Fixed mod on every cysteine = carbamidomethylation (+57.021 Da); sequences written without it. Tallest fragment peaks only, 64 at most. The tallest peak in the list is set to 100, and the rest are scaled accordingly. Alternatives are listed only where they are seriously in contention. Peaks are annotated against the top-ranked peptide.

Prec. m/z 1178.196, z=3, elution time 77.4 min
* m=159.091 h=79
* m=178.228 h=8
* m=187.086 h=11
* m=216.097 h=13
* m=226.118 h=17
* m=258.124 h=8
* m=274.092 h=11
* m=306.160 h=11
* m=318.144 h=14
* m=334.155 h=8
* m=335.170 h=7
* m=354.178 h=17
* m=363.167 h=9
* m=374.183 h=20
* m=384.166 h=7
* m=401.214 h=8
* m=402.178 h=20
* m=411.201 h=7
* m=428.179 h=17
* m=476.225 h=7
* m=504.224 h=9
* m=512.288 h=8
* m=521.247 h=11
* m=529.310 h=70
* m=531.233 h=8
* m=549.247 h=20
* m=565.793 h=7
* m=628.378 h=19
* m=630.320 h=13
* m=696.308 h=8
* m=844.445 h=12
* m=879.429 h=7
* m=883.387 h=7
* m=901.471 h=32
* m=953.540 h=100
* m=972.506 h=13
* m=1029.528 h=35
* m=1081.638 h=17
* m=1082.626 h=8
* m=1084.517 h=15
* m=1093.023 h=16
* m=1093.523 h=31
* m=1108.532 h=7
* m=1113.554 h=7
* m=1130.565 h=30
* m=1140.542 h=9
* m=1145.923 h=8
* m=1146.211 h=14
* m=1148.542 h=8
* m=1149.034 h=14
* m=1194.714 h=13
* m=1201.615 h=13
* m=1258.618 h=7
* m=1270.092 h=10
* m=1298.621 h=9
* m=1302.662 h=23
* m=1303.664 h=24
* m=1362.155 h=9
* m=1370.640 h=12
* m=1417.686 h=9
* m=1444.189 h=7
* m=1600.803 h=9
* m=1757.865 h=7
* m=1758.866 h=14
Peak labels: y4 = 529.310, y5 = 628.378, y7 = 844.445, y8 = 901.471, y9 = 972.506, y10 = 1029.528, y11 = 1130.565, y11^2+ = 565.793, y12 = 1201.615, y13 = 1302.662, y14 = 1417.686, b3 = 216.097, b4 = 402.178, b5 = 549.247, b6 = 696.308, y4-NH3 = 512.288, y11-NH3 = 1113.554, y18-H3PO4 = 1757.865, y18-H3PO4^2+ = 879.429, y22-H3PO4^2+ = 1093.023, b4-H2O = 384.166, b5-H2O = 531.233, a4 = 374.183, a5 = 521.247, int(PQ) = 226.118, int(AW) = 258.124, int(WF-CO) = 306.160, int(WF) = 334.155, int(PQQ) = 354.178, int(GPQQ) = 411.201, int(PSQD) = 428.179, Imm-W = 159.091, y22-H3PO4^2+ 13C = 1093.523, y13 13C = 1303.664, y18-H3PO4 13C = 1758.866
Top candidate: SGAWFFGSGPQQPSQDGTLS[+79.9663]DTATGAGSEVPREK 55% / SGAWFFGSGPQQPSQDGT[+79.9663]LSDTATGAGSEVPREK 40%
The site of the modification is ambiguous.

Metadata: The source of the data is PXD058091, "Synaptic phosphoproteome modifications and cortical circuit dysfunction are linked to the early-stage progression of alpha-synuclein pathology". The sample analysed here came from Mus musculus. Sample conditions: strain: C57; material: sensorimotor cortex homogenate; treatment: alpha-synuclein preformed fibrils; time: 3 months post-injection; extract: phosphopeptide enrichment (PolyMAC). The proteins had been digested by trypsin. Run on Orbitrap Fusion Lumos, fragmented with HCD.